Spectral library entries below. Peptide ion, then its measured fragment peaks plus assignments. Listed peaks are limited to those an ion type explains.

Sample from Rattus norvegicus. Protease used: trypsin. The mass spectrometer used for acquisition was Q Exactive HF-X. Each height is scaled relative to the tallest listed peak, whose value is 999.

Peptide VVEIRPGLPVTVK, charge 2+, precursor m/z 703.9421
m/z 228.170; height 139; label y(2)-H2O
m/z 246.180; height 591; label y(2)
m/z 328.190; height 240; label b(3)
m/z 347.230; height 522; label y(3)
m/z 481.290; height 224; label b(9)++
m/z 540.350; height 261; label y(10)++
m/z 543.350; height 256; label y(5)
m/z 572.350; height 109; label b(11)-H2O++
m/z 581.350; height 106; label b(11)++
m/z 597.370; height 297; label b(5)
m/z 604.860; height 101; label y(11)++
m/z 694.930; height 153; label precursor-H2O++
m/z 864.530; height 999; label b(8)
m/z 1032.660; height 505; label a(10)
m/z 1060.650; height 452; label b(10)
m/z 1079.680; height 97; label y(10)
m/z 1133.700; height 256; label a(11)
m/z 1143.700; height 394; label b(11)-H2O
m/z 1144.670; height 156; label b(11)-NH3
m/z 1161.700; height 464; label b(11)
m/z 1208.740; height 237; label y(11)
m/z 1260.750; height 169; label b(12)
Posterior probability: 99%